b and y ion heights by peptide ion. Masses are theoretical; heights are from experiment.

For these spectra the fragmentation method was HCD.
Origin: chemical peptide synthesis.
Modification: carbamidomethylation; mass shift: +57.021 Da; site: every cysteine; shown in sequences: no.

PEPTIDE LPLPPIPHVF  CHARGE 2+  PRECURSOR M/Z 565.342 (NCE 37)
166.086  15 <y1>, 211.144  95 <b2>, 265.155  8 <y2>, 324.228  9 <b3>, 355.205  7 <y6^2>, 402.214  14 <y3>,
403.732  51 <y7^2>, 421.281  8 <b4>, 433.268  2 <b8^2>, 499.266  92 <y4>, 518.334  4 <b5>, 612.350  6 <y5>,
631.418  10 <b6>, 709.403  19 <y6>, 728.471  4 <b7>, 806.456  100 <y7>, 865.529  3 <b8>, 919.540  7 <y8>,
1016.593  2 <y9>

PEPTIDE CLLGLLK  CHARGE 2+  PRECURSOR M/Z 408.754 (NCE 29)
147.113  33 <y1>, 260.197  33 <y2>, 274.122  29 <b2>, 373.281  7 <y3>, 387.206  8 <b3>, 430.302  48 <y4>,
444.228  10 <b4>, 543.386  100 <y5>, 557.312  2 <b5>, 656.471  23 <y6>

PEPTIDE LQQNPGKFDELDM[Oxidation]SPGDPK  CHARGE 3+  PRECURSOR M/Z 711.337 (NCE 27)
147.113  5 <y1>, 242.150  54 <b2>, 244.166  100 <y2>, 370.208  24 <b3>, 374.171  1 <y7^2>, 488.226  2 <y9^2>,
513.267  17 <y5>, 579.283  3 <b10^2>, 600.299  10 <y6>, 693.338  2 <b12^2>, 747.334  9 <y7>, 766.421  3 <b7>,
776.353  1 <y14^2>, 824.880  2 <y15^2>, 862.361  11 <y8>, 881.901  56 <y16^2>, 944.923  1 <b17^2>, 945.931  4 <y17^2>,
975.445  6 <y9>, 993.449  2 <b18^2>, 1104.488  4 <y10>, 1157.559  2 <b10>, 1219.515  4 <y11>, 1366.583  4 <y12>

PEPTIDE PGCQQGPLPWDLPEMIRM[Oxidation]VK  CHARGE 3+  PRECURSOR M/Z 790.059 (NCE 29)
147.113  19 <y1>, 155.081  10 <b2>, 246.181  3 <y2>, 315.112  26 <b3>, 443.171  29 <b4>, 510.272  55 <y8^2>,
549.318  6 <y4>, 566.815  35 <y9^2>, 571.229  29 <b5>, 624.328  3 <y10^2>, 628.251  19 <b6>, 717.368  6 <y11^2>,
765.894  52 <y12^2>, 838.388  100 <b8>, 870.962  23 <y14^2>, 899.473  42 <y15^2>, 922.485  10 <y7>, 963.502  10 <y16^2>,
1019.538  90 <y8>, 1027.532  6 <y17^2>, 1107.547  6 <y18^2>, 1121.520  6 <b10>, 1132.622  13 <y9>, 1136.058  6 <y19^2>,
1236.547  29 <b11>, 1247.649  16 <y10>, 1349.631  10 <b12>, 1433.728  6 <y11>, 1530.781  13 <y12>

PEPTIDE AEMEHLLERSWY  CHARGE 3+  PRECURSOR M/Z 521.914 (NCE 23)
182.081  5 <y1>, 201.087  21 <b2>, 552.285  6 <y8^2>, 598.229  1 <b5>, 598.790  1 <b10^2>, 611.294  1 <y4>,
616.807  7 <y9^2>, 682.327  100 <y10^2>, 691.830  6 <b11^2>, 711.313  1 <b6>, 740.336  5 <y5>, 746.848  25 <y11^2>,
853.420  4 <y6>, 966.504  2 <y7>

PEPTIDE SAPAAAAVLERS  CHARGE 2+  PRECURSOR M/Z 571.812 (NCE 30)
159.076  5 <b2>, 256.129  4 <b3>, 262.151  3 <y2>, 327.166  4 <b4>, 391.194  6 <y3>, 398.203  4 <b5>,
469.241  2 <b6>, 492.777  100 <y10^2>, 504.278  15 <y4>, 528.296  1 <y11^2>, 603.346  17 <y5>, 674.383  26 <y6>,
745.420  25 <y7>, 816.457  30 <y8>, 887.495  14 <y9>, 984.547  9 <y10>

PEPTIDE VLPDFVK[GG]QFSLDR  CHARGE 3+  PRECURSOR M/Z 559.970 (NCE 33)
175.119  20 <y1>, 213.160  36 <b2>, 290.146  10 <y2>, 319.169  2 <y5^2>, 403.230  18 <y3>, 490.262  69 <y4>,
504.267  16 <y7^2>, 553.801  7 <y8^2>, 572.308  2 <b5>, 627.336  14 <y9^2>, 637.330  63 <y5>, 638.340  15 <b10^2>,
684.849  7 <y10^2>, 733.375  100 <y11^2>, 765.389  42 <y6>, 789.917  3 <y12^2>, 1007.527  34 <y7>, 1106.595  12 <y8>,
1253.664  8 <y9>, 1368.691  6 <y10>

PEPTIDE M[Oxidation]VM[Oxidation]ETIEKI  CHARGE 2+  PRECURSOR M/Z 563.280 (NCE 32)
132.102  20 <y1>, 247.111  46 <b2>, 260.197  99 <y2>, 389.239  37 <y3>, 394.146  30 <b3>, 489.762  9 <y8^2>,
502.324  21 <y4>, 523.189  15 <b4>, 603.371  27 <y5>, 624.237  22 <b5>, 732.414  40 <y6>, 737.321  10 <b6>,
866.363  15 <b7>, 879.449  100 <y7>, 978.518  21 <y8>

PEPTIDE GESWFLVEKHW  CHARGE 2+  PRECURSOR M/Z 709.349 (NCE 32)
187.071  40 <b2>, 205.097  17 <y1>, 342.156  100 <y2>, 460.183  12 <b4>, 470.251  25 <y3>, 479.761  9 <y7^2>,
572.801  11 <y8^2>, 599.294  35 <y4>, 607.251  4 <b5>, 616.317  25 <y9^2>, 698.362  52 <y5>, 720.335  6 <b6>,
811.446  68 <y6>, 958.515  92 <y7>, 1144.594  12 <y8>, 1231.626  15 <y9>

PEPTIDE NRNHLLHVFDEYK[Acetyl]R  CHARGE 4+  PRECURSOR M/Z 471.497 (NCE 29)
175.119  12 <y1>, 254.648  8 <y3^2>, 261.630  6 <b4^2>, 295.832  8 <b7^3>, 318.172  11 <b5^2>, 328.854  2 <b8^3>,
345.224  28 <y2>, 374.714  7 <b6^2>, 377.877  2 <b9^3>, 385.194  4 <b3>, 416.220  23 <b10^3>, 416.884  5 <y9^3>,
443.244  100 <b7^2>, 450.217  2 <y6^2>, 459.234  3 <b11^3>, 492.778  31 <b8^2>, 508.288  38 <y3>, 522.253  15 <b4>,
566.312  4 <b9^2>, 568.280  4 <y8^2>, 623.826  22 <b10^2>, 624.822  8 <y9^2>, 635.337  7 <b5>, 637.330  27 <y4>,
688.347  12 <b11^2>, 748.421  32 <b6>, 752.357  49 <y5>, 885.480  2 <b7>, 899.426  17 <y6>, 998.494  4 <y7>

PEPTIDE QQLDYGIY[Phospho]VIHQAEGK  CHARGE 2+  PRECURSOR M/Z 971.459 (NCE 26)
147.113  7 <y1>, 204.134  23 <y2>, 257.124  34 <b2>, 333.177  6 <y3>, 370.208  11 <b3>, 404.214  29 <y4>,
485.235  10 <b4>, 532.273  38 <y5>, 647.813  11 <y11^2>, 648.299  22 <b5>, 669.331  64 <y6>, 729.345  71 <y12^2>,
782.416  22 <y7>, 786.858  24 <y13^2>, 843.400  40 <y14^2>, 869.895  10 <b14^2>, 881.484  36 <y8>, 1124.514  71 <y9>,
1294.619  100 <y11>, 1457.682  43 <y12>, 1572.709  13 <y13>, 1685.793  20 <y14>

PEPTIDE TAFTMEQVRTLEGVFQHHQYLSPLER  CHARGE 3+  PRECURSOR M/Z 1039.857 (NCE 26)
175.119  60 <y1>, 514.298  20 <y4>, 571.801  40 <y9^2>, 601.330  40 <y5>, 640.331  40 <y10^2>, 714.414  20 <y6>,
855.930  40 <b15^2>, 877.478  40 <y7>, 988.488  40 <b17^2>, 1005.536  100 <y8>, 1057.018  40 <b18^2>, 1121.047  40 <b19^2>,
1142.595  60 <y9>, 1279.654  20 <y10>, 1407.694  40 <b12>, 1473.240  20 <y24^2>, 1838.911  20 <b16>

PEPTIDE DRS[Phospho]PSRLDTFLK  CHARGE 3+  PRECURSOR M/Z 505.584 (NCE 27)
147.113  60 <y1>, 260.197  17 <y2>, 272.135  4 <b2>, 390.163  9 <b6^2>, 439.134  41 <b3>, 446.705  5 <b7^2>,
446.766  3 <y7^2>, 504.219  34 <b8^2>, 508.313  19 <y4>, 538.809  100 <y9^2>, 554.743  36 <b9^2>, 623.340  4 <y5>,
628.277  82 <b10^2>, 684.819  56 <b11^2>, 736.424  10 <y6>